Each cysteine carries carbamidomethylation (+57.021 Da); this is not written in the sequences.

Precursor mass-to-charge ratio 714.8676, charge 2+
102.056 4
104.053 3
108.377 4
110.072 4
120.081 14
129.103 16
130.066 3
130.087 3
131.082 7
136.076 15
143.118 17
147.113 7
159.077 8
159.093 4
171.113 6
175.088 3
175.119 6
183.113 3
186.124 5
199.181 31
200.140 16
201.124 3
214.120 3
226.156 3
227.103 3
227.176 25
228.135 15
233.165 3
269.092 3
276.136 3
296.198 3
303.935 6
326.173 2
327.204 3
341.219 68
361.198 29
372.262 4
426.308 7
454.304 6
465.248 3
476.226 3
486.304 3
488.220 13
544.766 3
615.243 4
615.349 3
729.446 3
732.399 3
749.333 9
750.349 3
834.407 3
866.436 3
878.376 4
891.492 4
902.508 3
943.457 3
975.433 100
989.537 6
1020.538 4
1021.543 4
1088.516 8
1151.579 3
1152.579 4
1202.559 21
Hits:
* ILNLPESWDWR: 0.99
Mass error: +0.6 ppm; Specificity: one end was not made by the enzyme
Peaks accounted for:
- 975.433: y7
- 341.219: b3
- 199.181: a2
- 361.198: y2
- 227.176: b2
- 1202.559: y9
- 200.140: LN-CO internal
- 228.135: LN internal
- 488.220: y7 2+
- 749.333: y5
- 1088.516: y8
- 426.308: a4
- 175.119: y1
- 454.304: b4
- 878.376: y6
- 159.093: immonium W
- 102.056: immonium E
- 615.243: PESWD internal
- 544.766: y8 2+
- 227.103: PE internal
- 476.226: y3

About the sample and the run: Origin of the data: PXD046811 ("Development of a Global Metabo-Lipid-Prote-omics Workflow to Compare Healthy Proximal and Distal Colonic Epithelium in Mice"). Taxon: Mus musculus. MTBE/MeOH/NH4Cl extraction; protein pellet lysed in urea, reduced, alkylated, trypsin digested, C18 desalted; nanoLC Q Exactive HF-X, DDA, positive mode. Sample conditions: genotype: wild type; health: healthy. Protease: trypsin. Setup: Q Exactive HF-X, HCD.